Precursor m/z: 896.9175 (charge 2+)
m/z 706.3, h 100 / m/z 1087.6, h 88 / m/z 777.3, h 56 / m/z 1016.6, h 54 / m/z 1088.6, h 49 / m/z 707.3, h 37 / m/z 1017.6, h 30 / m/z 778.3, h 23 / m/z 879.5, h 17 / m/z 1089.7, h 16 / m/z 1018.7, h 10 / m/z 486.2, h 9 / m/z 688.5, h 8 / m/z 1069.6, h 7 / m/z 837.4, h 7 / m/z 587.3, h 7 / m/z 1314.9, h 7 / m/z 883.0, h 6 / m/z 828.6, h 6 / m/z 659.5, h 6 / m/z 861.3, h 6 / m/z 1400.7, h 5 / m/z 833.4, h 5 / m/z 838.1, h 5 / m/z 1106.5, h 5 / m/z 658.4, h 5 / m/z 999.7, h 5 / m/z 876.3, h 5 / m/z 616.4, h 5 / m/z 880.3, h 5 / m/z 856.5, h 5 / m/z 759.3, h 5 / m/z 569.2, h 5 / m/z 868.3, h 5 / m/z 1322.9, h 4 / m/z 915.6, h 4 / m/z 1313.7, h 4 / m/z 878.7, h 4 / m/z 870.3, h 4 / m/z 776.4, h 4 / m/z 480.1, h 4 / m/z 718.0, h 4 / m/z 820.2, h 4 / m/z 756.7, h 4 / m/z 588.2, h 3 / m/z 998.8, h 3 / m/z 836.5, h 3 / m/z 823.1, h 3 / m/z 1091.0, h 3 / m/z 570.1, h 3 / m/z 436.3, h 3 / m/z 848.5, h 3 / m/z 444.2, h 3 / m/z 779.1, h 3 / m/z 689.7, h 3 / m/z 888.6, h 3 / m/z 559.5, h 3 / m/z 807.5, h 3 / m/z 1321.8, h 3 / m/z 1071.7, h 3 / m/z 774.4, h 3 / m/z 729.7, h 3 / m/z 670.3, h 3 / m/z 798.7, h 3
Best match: TASVLSKDDVAPESGDTT (99%)
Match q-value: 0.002; Source protein: Ribosomal L1 domain-containing protein 1 (RSL1D1, O76021); Organism: Homo sapiens; Measured neutral mass: 1791.820 Da; Cleavage: one end was not made by the enzyme; Order not fixed by the main ion series: T1-K7, D8-V10, P12-E13, G15-T18
Annotated peaks: 480.1 is y5, 706.3 is y7, 777.3 is y8, 1106.5 is y11, 1016.6 is b10, 1087.6 is b11, 1313.7 is b13, 1400.7 is b14, 670.3 is b7-17, 1069.6 is b11-18, 444.2 is a5, 659.5 is a7, 774.4 is a8, 707.3 is y7 isotope, 778.3 is y8 isotope, 1017.6 is b10 isotope, 1088.6 is b11 isotope

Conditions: The sample comes from Homo sapiens. Peptides were produced with trypsin as the protease. Tandem mass spectra were obtained on LTQ Orbitrap Velos by means of CID fragmentation. Fragment masses are of low resolution, good to about 0.5 m/z.